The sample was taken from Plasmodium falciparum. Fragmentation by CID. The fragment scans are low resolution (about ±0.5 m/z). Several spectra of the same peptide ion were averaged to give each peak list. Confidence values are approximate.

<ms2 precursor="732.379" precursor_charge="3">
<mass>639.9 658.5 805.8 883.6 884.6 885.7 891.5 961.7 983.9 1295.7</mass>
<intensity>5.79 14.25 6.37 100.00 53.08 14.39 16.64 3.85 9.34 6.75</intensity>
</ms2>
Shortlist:
1. QES(+79.97)RTLILGSFPQAGEILR, 0.35
2. QESRT(+79.97)LILGSFPQAGEILR, 0.15
3. QESRTLILGS(+79.97)FPQAGEILR, 0.10
Positional isomers that this scan does not fully resolve.
Peak assignments, assuming the first:
- 658.5: y6
- 883.6: y8
- 884.6: y8 13C
- 891.5: b7-NH3
- 1295.7: b11-NH3